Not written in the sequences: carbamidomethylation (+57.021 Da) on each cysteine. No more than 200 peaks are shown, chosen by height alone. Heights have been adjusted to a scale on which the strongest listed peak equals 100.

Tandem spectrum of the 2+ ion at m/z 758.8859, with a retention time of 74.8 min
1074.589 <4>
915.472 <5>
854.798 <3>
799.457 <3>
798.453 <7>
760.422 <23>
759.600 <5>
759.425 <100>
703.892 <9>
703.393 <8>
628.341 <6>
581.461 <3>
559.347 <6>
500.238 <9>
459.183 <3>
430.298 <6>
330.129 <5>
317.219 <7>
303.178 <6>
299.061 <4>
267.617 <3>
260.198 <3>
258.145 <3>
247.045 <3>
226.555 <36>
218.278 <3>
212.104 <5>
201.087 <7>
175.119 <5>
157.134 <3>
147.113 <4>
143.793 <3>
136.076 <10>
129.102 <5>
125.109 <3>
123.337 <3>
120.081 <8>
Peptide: EAFEEIGLPIDQR
Match confidence: probable, 90%
Other contenders: none
Modified residues: none | Chemical formula: C67H105N17O23 | Calculated mass: 1515.7569 Da | Precursor mass error: +0.2 ppm | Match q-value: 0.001 | Measured neutral mass: 1515.757 Da
Assigned peaks: 120.08 F immonium; 798.45 y7; 201.09 b2; 628.34 y5; 303.18 y2; 175.12 y1; 799.46 y7 isotope; 459.18 b4-H2O

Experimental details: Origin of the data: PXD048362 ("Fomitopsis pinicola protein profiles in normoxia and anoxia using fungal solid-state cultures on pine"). Sample origin: Fomitopsis pinicola. The protease here was trypsin. Data were collected on Orbitrap Exploris 480.